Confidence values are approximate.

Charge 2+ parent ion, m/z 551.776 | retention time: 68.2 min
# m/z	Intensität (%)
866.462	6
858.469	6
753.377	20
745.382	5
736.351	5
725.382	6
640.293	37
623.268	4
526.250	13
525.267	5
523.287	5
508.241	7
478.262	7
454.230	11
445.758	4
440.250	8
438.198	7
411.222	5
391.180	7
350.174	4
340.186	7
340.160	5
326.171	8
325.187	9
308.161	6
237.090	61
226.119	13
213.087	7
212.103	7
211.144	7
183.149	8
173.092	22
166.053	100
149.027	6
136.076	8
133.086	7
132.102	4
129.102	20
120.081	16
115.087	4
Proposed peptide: NPLEADILAM(ox)
Estimated probability: 99%
Other candidates: nothing close
Elemental formula: C47H79N11O17S; Theoretical neutral mass: 1101.5376 Da; Share of listed intensity explained: 70%; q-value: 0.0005; Observed mass: 1101.537 Da; Order not fixed by the main ion series: N1-P2
Peak identities: y1 (166.053), y2 (237.090), y3 (350.174), b2 (212.103), b3 (325.187), b4 (454.230), b5 (525.267), b6 (640.293), b7 (753.377), b8 (866.462), y2-CH4SO (173.092), b3-NH3 (308.161), b5-NH3 (508.241), b6-NH3 (623.268), b7-NH3 (736.351), a7 (725.382), internal-PL-CO (183.149), internal-PL (211.144), internal-PLE (340.186), internal-PLEA (411.222), internal-PLEAD (526.250)

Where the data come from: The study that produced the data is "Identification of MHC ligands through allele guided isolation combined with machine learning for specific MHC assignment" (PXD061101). Biological source: Homo sapiens. Experimental condition: strain: LP-1; material: cell line MHC class I immunopeptides; extract: 35% acetonitrile C18 elution. The peptides were measured without protease digestion. Instrument: Q Exactive (fragmentation by HCD).